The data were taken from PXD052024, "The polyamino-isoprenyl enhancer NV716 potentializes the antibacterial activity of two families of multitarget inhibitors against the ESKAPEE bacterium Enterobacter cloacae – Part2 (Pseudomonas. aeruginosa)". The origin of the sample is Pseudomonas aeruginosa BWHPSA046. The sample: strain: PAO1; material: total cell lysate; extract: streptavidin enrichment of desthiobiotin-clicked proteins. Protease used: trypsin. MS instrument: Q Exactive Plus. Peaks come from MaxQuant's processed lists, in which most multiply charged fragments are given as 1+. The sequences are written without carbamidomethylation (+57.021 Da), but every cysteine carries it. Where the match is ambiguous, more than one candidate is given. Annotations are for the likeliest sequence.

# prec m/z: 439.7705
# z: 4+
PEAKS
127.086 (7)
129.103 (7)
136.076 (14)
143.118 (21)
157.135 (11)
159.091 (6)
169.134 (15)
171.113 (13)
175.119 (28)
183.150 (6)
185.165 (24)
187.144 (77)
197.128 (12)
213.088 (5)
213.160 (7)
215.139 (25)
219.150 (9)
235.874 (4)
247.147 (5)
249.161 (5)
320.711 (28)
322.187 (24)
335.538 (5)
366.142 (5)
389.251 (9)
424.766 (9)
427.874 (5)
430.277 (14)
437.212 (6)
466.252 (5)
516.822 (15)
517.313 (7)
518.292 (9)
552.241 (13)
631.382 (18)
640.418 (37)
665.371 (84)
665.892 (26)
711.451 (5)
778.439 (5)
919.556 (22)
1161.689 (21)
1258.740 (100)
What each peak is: 175.12 is y1+ +R; 424.77 is y7++; 919.56 is y8+ +A; 516.82 is y9++ +I; 1161.69 is y10+ +E; 213.16 is b2+ +VI; 1258.74 is b12+; 185.17 is a2+
Best hit: VITIAPEIAGHRPLIR 0.90
Modifications: none; Molecular formula: C80H138N24O20; Explained intensity: 29%; Backbone bonds with an ion: 7 of 15; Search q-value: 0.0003; Observed mass: 1755.053 Da; Residues whose order the peaks leave open: V1-I2, T3-P6, G10-R12, P13-I15